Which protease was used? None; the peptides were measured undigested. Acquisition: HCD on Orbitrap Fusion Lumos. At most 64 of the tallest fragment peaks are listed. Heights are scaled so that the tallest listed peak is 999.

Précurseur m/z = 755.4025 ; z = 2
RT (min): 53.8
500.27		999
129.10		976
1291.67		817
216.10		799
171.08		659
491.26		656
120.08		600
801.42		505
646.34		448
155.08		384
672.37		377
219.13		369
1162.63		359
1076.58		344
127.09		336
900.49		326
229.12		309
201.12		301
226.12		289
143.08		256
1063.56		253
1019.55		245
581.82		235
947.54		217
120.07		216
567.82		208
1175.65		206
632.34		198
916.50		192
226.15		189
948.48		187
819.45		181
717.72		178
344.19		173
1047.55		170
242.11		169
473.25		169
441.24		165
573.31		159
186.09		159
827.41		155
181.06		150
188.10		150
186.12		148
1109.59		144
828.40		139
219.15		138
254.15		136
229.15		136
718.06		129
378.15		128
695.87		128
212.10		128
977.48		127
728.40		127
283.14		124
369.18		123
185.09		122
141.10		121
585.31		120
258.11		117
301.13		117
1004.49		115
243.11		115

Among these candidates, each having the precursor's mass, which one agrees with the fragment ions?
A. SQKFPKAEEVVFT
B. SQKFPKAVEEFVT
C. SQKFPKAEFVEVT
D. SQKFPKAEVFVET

Answer: C (SQKFPKAEFVEVT).

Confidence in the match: confident, 99%
Explained peaks: b11 (1291.67) | b2 (216.10) | b4 (491.26) | imm. F (120.08) | b11^2 (646.34) | internal PKAEFV (672.37) | y2 (219.13) | b10 (1162.63) | y2-H2O (201.12) | b9 (1063.56) | y9 (1019.55) | b10^2 (581.82) | y1 (120.07) | b8 (916.50) | b3 (344.19) | b4-H2O (473.25) | b10-NH3^2 (573.31) | a2 (188.10) | b12^2 (695.87)